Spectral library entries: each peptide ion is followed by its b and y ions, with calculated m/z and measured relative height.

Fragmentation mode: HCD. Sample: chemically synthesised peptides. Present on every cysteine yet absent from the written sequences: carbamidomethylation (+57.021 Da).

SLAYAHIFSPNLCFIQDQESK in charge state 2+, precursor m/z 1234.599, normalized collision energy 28
* (201.123 4) <b2>
* (234.145 13) <y2>
* (272.160 11) <b3>
* (363.187 9) <y3>
* (435.224 6) <b4>
* (491.246 26) <y4>
* (506.261 9) <b5>
* (606.273 21) <y5>
* (643.320 72) <b6>
* (734.332 31) <y6>
* (756.404 100) <b7>
* (847.416 14) <y7>
* (903.472 48) <b8>
* (981.973 29) <y16++>
* (989.480 1) <b17++>
* (990.504 42) <b9>
* (994.484 12) <y8>
* (1017.491 12) <y17++>
* (1099.023 5) <y18++>
* (1118.031 6) <b19++>
* (1134.541 6) <y19++>
* (1154.515 11) <y9>
* (1201.600 5) <b11>
* (1267.599 4) <y10>
* (1314.684 9) <b12>
* (1381.642 1) <y11>
* (1474.715 5) <b13>
* (1478.694 29) <y12>
* (1565.726 18) <y13>
* (1621.783 2) <b14>
* (1712.795 17) <y14>
* (1734.867 4) <b15>
* (1825.879 4) <y15>
* (1977.953 1) <b17>

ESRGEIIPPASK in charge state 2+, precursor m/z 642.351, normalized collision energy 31
* (147.113 9) <y1>
* (234.145 21) <y2>
* (305.182 1) <y3>
* (373.183 2) <b3>
* (393.211 3) <b7++>
* (402.235 13) <y4>
* (441.738 9) <b8++>
* (490.264 2) <b9++>
* (499.287 84) <y5>
* (525.783 2) <b10++>
* (559.247 6) <b5>
* (577.830 13) <y11++>
* (612.372 3) <y6>
* (672.331 18) <b6>
* (725.456 1) <y7>
* (785.415 100) <b7>
* (882.468 4) <b8>
* (1050.558 14) <b10>
* (1137.590 7) <b11>

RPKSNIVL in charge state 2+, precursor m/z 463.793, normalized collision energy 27
* (132.102 8) <y1>
* (231.170 29) <y2>
* (254.161 7) <b2>
* (292.169 2) <b5++>
* (348.711 51) <b6++>
* (382.256 6) <b3>
* (398.245 100) <b7++>
* (469.288 3) <b4>
* (583.331 10) <b5>
* (673.424 1) <y6>
* (696.415 51) <b6>
* (795.484 13) <b7>

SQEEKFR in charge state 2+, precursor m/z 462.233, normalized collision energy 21
* (175.119 10) <y1>
* (216.098 62) <b2>
* (322.187 13) <y2>
* (345.140 15) <b3>
* (354.687 9) <y5++>
* (418.717 11) <y6++>
* (450.282 17) <y3>
* (474.183 11) <b4>
* (579.325 33) <y4>
* (602.278 4) <b5>
* (708.367 100) <y5>
* (749.346 5) <b6>

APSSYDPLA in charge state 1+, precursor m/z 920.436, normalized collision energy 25
* (169.097 3) <b2>
* (256.129 3) <b3>
* (300.192 19) <y3>
* (343.161 3) <b4>
* (415.219 10) <y4>
* (506.225 8) <b5>
* (578.282 2) <y5>
* (621.251 100) <b6>
* (665.314 2) <y6>
* (718.304 2) <b7>
* (752.346 2) <y7>
* (831.388 21) <b8>
* (849.399 5) <y8>

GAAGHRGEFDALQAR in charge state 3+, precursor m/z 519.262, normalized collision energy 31
* (129.066 22) <b2>
* (175.119 5) <y1>
* (200.103 4) <b3>
* (244.153 2) <y4++>
* (246.156 5) <y2>
* (257.124 1) <b4>
* (275.646 1) <b6++>
* (368.678 9) <b8++>
* (374.215 19) <y3>
* (442.212 4) <b9++>
* (487.299 17) <y4>
* (499.726 18) <b10++>
* (535.244 8) <b11++>
* (558.336 28) <y5>
* (581.802 9) <y10++>
* (591.786 3) <b12++>
* (650.331 22) <y11++>
* (655.815 2) <b13++>
* (673.363 17) <y6>
* (678.842 76) <y12++>
* (714.361 100) <y13++>
* (736.349 4) <b8>
* (749.879 2) <y14++>
* (820.431 8) <y7>
* (998.444 2) <b10>
* (1006.495 4) <y9>
* (1069.481 2) <b11>

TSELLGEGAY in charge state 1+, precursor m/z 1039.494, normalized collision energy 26
* (182.081 6) <y1>
* (189.087 5) <b2>
* (253.118 4) <y2>
* (310.140 9) <y3>
* (318.130 40) <b3>
* (431.214 100) <b4>
* (439.182 7) <y4>
* (496.204 33) <y5>
* (544.298 61) <b5>
* (601.319 25) <b6>
* (609.288 54) <y6>
* (722.372 21) <y7>
* (730.362 50) <b7>
* (787.383 30) <b8>
* (851.415 5) <y8>
* (858.420 58) <b9>

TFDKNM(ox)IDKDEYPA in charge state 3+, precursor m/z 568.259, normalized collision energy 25
* (187.108 100) <y2>
* (249.123 12) <b2>
* (350.171 2) <y3>
* (364.150 4) <b3>
* (377.165 4) <b6++>
* (606.288 2) <b5>
* (612.782 6) <b10++>
* (677.303 16) <b11++>
* (727.827 24) <y12++>
* (753.324 4) <b6>
* (758.835 74) <b12++>
* (801.361 4) <y13++>
* (837.362 4) <y7>
* (866.408 6) <b7>
* (981.435 4) <b8>

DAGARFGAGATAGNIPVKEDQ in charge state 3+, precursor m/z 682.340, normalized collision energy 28
* (147.076 63) <y1>
* (187.071 6) <b2>
* (244.093 14) <b3>
* (262.103 3) <y2>
* (315.130 3) <b4>
* (358.185 20) <y6++>
* (414.727 3) <y7++>
* (437.712 5) <b10++>
* (471.231 3) <b5>
* (488.236 15) <b11++>
* (519.241 20) <y4>
* (523.754 7) <b12++>
* (552.265 11) <b13++>
* (586.301 4) <y11++>
* (609.286 11) <b14++>
* (618.299 8) <b6>
* (650.331 6) <y13++>
* (665.829 26) <b15++>
* (715.362 100) <y6>
* (746.358 8) <b8>
* (803.379 7) <b9>
* (828.446 9) <y7>
* (874.417 17) <b10>
* (892.458 6) <b19++>
* (901.463 9) <y18++>
* (949.971 21) <b20++>
* (975.464 9) <b11>
* (999.511 8) <y9>
* (1046.501 4) <b12>
* (1103.523 7) <b13>
* (1217.566 20) <b14>

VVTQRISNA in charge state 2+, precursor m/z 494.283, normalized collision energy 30
* (199.144 23) <b2>
* (204.098 5) <y2>
* (291.130 1) <y3>
* (300.192 1) <b3>
* (395.214 5) <y7++>
* (560.315 6) <y5>
* (584.352 4) <b5>
* (688.374 10) <y6>
* (697.436 3) <b6>
* (784.468 5) <b7>
* (789.421 100) <y7>
* (888.490 12) <y8>

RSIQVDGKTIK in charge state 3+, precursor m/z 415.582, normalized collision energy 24
* (147.113 18) <y1>
* (243.145 38) <b4++>
* (244.140 4) <b2>
* (260.197 2) <y2>
* (273.684 46) <y5++>
* (292.679 3) <b5++>
* (331.198 13) <y6++>
* (350.193 1) <b6++>
* (357.224 55) <b3>
* (361.245 10) <y3>
* (380.732 10) <y7++>
* (442.751 1) <b8++>
* (444.761 2) <y8++>
* (485.283 100) <b4>
* (489.340 3) <y4>
* (493.275 13) <b9++>
* (546.361 35) <y5>
* (549.817 12) <b10++>
* (584.352 13) <b5>
* (661.388 75) <y6>
* (699.378 26) <b6>
* (756.400 3) <b7>
* (760.456 33) <y7>
* (884.495 3) <b8>
* (888.515 1) <y8>

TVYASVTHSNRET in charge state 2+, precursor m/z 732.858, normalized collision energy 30
* (201.123 46) <b2>
* (364.187 27) <b3>
* (372.175 3) <y6++>
* (422.699 7) <y7++>
* (435.224 14) <b4>
* (515.749 16) <y9++>
* (519.252 9) <y4>
* (522.256 9) <b5>
* (551.268 22) <y10++>
* (606.284 27) <y5>
* (608.807 4) <b11++>
* (632.799 100) <y11++>
* (673.328 11) <b12++>
* (682.334 11) <y12++>
* (743.343 38) <y6>
* (844.391 60) <y7>
* (943.459 22) <y8>
* (1030.491 46) <y9>
* (1101.528 29) <y10>
* (1264.592 45) <y11>